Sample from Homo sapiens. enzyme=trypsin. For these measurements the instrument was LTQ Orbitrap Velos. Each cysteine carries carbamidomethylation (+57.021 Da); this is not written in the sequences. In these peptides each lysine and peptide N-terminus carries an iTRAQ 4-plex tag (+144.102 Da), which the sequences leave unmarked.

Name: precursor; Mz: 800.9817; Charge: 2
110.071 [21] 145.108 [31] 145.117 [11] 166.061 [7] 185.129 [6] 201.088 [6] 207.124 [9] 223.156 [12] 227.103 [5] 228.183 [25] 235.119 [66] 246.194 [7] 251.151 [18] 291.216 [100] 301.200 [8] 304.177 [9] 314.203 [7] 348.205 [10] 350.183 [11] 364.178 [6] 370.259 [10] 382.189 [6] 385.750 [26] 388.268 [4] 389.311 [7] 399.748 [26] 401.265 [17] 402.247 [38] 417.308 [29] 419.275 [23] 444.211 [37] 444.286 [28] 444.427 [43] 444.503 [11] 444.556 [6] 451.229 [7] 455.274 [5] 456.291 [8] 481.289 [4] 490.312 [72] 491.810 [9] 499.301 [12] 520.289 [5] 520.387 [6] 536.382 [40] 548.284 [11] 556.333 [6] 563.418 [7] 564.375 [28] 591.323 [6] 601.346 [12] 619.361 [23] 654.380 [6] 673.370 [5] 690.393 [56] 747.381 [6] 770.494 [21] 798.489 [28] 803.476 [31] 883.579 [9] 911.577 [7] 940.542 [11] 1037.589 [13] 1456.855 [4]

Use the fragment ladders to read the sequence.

The precursor's neutral mass is 1599.949 Da, given m/z 800.9817 and charge 2+.

y ladder, read from the C-terminal end, beginning with water plus a proton (19.018):
y1 291.216: +272.198 = K(+144.10)
y2 419.275: +128.059 = Q
y3 490.312: +71.037 = A
y4 619.361: +129.049 = E
y5 690.393: +71.032 = A
y6 803.476: +113.083 = L/I
y7 940.542: +137.066 = H
y8 1037.589: +97.047 = P
The whole peptide (MH+) lies 563.37 above the last y ion, matching tentatively F + K(+144.10), after taking off the terminal +144.10, order unknown

b series, N-terminal end first, starting from the mass of a proton (1.007):
b1 417.308: +416.301 = K(+144.10) with the terminal +144.10
b2 564.375: +147.067 = F
b4 798.489: +234.114 = tentatively A + Y, or F + S, or H + P, order unknown
b5 911.577: +113.088 = L/I

Match = KFPHLAEAQK, mass (calc.) = 1599.946 Da. These steps cannot tell L from I.

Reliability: 0.99
Peak annotations:
  291.216 y(1)+
  490.312 y(3)+
  235.119 int PH
  690.393 y(5)+
  536.382 a(2)+
  402.247 y(6)++
  803.476 y(6)+
  417.308 b(1)+
  564.375 b(2)+
  798.489 b(4)+
  619.361 y(4)+
  419.275 y(2)+
  770.494 a(4)+
  110.071 imm H
  251.151 int HL
  401.265 y(2)-H2O+
  1037.589 y(8)+
  223.156 int HL-CO
  601.346 y(4)-H2O+
  548.284 int PHLAE
  940.542 y(7)+
  348.205 int PHL
  883.579 a(5)+
  491.810 b(6)++
  207.124 int PH-CO
  456.291 b(5)++
  451.229 int HLAE
  389.311 a(1)+
  911.577 b(5)+
  201.088 int AE
  382.189 int FPH
  185.129 int LA
  556.333 b(7)++
  673.370 y(5)-NH3+